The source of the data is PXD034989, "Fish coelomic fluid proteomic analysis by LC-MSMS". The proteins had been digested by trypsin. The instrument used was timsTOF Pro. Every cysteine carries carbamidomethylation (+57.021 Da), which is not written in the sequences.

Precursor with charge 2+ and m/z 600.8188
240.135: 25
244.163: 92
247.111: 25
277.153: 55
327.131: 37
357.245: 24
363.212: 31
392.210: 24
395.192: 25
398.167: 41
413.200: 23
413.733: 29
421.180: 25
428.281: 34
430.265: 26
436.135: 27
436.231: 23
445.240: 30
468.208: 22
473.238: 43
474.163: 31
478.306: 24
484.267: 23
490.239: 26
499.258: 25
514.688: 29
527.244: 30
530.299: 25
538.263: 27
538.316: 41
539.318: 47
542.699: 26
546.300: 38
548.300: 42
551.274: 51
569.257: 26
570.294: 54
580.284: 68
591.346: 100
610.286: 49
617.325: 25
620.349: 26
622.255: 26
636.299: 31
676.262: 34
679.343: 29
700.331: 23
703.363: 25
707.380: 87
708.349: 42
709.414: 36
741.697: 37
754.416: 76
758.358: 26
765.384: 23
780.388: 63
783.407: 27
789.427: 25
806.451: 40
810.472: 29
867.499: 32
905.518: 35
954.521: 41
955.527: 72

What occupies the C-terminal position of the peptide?
K = lysine.

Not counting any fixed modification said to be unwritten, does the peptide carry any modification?
Yes. The peptide carries the following: oxidation on M1.

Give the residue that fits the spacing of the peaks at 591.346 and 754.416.
Difference 163.070, in line with tyrosine (Y) (residue mass 163.063).

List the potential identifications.
M(+15.99)VSLYYALPK
Reliability: 0.99

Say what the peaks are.
244.163  y2
357.245  y3
428.281  y4
591.346  y5
754.416  y6
867.499  y7
954.521  y8
247.111  b2
610.286  b5
780.388  b7-CH4SO
398.167  internal-YYA
445.240  internal-YALP
527.244  internal-SLYY

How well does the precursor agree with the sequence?
The m/z should be 600.8203 in theory, so the error is -2.5 ppm.

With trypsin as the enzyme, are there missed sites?
Zero missed sites.